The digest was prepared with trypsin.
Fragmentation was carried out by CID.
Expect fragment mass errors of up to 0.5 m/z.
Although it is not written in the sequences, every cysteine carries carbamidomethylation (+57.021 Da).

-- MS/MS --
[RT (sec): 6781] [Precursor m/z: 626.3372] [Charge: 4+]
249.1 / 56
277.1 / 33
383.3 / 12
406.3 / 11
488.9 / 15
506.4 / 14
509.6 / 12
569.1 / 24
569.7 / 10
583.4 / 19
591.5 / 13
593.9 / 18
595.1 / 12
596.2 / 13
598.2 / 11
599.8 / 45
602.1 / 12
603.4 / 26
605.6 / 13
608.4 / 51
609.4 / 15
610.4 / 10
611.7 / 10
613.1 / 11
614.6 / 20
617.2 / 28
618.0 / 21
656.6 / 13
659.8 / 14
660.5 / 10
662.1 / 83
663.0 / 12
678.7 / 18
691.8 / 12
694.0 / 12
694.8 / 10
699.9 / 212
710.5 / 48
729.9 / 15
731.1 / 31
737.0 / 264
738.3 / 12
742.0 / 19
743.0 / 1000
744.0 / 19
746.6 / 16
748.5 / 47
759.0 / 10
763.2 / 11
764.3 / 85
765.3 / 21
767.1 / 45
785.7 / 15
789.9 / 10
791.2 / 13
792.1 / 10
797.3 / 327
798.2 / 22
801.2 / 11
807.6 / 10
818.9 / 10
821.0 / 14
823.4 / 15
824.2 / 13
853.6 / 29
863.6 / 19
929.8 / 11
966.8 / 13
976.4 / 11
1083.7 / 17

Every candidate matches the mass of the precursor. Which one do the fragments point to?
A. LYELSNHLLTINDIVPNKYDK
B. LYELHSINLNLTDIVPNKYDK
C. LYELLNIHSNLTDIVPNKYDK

LYELSNHLLTINDIVPNKYDK, choice A. Matched b and y fragment ions: 18 for A, 16 for B and 14 for C.

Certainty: 99%
Annotation: 249.1 a2 | 277.1 b2 | 603.4 y10^2 | 662.1 y17^3 | 699.9 y18^3 | 710.5 y12^2 | 737.0 y19-18^3 | 743.0 y19^3 | 764.3 y6 or b13^2 | 767.1 y13^2 | 797.3 y20^3